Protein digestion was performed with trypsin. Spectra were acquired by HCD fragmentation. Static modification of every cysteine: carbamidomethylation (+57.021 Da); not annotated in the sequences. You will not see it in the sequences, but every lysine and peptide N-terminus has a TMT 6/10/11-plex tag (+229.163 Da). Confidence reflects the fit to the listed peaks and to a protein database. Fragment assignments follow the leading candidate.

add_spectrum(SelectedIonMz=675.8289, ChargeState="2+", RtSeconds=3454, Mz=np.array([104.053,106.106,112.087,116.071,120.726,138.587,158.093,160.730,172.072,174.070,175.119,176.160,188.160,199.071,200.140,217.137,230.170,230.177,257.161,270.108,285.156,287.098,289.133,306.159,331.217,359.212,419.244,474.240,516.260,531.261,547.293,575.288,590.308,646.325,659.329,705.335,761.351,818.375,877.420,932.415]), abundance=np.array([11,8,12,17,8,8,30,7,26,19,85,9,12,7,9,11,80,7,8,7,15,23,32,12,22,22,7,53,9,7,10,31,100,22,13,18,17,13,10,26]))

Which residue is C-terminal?
R = arginine.

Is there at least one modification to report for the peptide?
Modified: yes (deamidation on N5).

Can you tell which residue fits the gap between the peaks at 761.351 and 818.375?
A difference of 57.024 is observed; it matches glycine (G), residue mass 57.021.

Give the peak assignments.
| m/z | ion |
|---|---|
| 175.119 | y1 +R |
| 306.159 | y2 +M |
| 419.244 | y3 +I |
| 590.308 | y5 +GN |
| 705.335 | y6 +N[Deamidated] |
| 877.420 | y8 +TA |
| 359.212 | b1 +E |
| 474.240 | b2 +D |
| 575.288 | b3 +T |
| 646.325 | b4 +A |
| 761.351 | b5 +N[Deamidated] |
| 818.375 | b6 +G |
| 932.415 | b7 +N |
| 158.093 | y1-NH3 |
| 289.133 | y2-NH3 |
| 516.260 | y4-NH3 |
| 331.217 | a1 |
| 547.293 | a3 |
| 172.072 | internal GN |
| 285.156 | internal GNI |
| 287.098 | internal N[Deamidated]GN |
| 104.053 | imm M |
| 112.087 | imm R-NH3 |
| 230.170 | cleaved tag |

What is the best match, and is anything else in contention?
EDTAN[Deamidated]GNIMR, probability 99%